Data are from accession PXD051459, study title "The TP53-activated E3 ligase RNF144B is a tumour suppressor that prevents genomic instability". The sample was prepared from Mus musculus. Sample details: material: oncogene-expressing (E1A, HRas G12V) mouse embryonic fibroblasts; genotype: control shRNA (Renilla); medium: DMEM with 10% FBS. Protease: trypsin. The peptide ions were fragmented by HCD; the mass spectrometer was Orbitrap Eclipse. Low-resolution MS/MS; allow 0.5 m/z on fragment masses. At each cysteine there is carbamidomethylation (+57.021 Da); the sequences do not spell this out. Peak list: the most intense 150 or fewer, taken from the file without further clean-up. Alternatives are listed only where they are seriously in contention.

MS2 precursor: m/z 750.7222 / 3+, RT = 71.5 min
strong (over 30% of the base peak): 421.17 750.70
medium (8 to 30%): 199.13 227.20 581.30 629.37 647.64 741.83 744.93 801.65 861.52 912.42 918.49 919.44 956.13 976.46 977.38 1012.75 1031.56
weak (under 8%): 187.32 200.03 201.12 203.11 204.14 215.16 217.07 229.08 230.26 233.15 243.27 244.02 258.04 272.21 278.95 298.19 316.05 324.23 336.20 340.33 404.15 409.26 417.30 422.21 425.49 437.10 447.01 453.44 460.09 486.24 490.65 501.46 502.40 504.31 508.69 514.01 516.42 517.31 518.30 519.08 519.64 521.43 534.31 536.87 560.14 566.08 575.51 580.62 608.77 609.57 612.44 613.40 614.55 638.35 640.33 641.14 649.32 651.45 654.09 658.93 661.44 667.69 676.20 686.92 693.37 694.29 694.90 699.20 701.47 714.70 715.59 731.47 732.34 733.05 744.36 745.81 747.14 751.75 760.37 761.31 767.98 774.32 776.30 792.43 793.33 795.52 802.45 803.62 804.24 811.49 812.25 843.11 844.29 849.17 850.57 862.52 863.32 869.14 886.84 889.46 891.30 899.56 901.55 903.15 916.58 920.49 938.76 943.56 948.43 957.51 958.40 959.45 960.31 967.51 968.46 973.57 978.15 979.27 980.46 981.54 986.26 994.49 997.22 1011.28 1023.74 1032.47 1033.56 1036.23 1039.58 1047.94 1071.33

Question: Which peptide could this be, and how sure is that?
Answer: LIISSDYAYGATGHPGIIPPHA (prob. 0.99)

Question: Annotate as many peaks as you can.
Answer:
421.17	y4
199.13	a2
647.64	y6
1012.75	y20^2+ or b20^2+
227.20	y2 or b2
956.13	y19^2+
801.65	y8
912.42	y18^2+
629.37	b6
811.49	y16^2+
869.14	y17^2+
422.21	y4 13C
534.31	y5
792.43	b7
324.23	y3
340.33	b3

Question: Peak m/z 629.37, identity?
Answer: The signal at m/z 629.37 corresponds to b6, namely the first 6 residues (LIISSD), charge 1+.

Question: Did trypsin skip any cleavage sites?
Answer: Count: 0.